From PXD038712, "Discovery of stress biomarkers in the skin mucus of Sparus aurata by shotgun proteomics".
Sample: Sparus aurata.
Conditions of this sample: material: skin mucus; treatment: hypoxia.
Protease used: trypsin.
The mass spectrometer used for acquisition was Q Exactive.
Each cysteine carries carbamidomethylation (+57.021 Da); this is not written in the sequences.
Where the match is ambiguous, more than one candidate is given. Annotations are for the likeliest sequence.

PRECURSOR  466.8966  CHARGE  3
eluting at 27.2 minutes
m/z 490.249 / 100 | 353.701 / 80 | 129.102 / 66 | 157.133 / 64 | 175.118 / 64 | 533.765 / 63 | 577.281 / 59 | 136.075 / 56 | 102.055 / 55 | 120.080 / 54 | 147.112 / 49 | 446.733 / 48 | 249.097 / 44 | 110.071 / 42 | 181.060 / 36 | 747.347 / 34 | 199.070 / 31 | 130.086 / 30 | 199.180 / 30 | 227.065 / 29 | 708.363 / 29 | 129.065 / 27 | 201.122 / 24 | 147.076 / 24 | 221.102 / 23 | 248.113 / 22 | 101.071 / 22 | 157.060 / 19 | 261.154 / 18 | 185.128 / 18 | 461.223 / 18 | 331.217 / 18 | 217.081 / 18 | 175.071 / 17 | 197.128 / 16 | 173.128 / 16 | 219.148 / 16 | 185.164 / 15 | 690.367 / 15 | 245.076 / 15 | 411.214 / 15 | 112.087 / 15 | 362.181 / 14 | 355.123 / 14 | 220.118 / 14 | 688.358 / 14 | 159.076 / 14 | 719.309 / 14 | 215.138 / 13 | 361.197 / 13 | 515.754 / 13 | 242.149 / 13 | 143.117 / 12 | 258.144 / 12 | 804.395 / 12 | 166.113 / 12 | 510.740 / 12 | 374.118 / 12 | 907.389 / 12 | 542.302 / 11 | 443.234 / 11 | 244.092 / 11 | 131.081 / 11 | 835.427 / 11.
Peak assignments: 147.112 y1+, 907.389 y7+, 510.740 y8++, 129.102 y1-H2O+, 130.086 y1-NH3+, 248.113 b2-H2O+, 249.097 b2-NH3+, 361.197 b3-H2O+, 362.181 b3-NH3+, 101.071 a1+, 461.223 parent-NH3+++, 102.055 E immonium, 110.071 H immonium, 112.087 R-NH3 immonium
Peptide call: QHLLDDNERMK (confidence 0.90)
Modified residues: none | Calculated mass: 1397.6721 Da | Intensity explained: 24% | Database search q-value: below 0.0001 | Taxon: Sparus aurata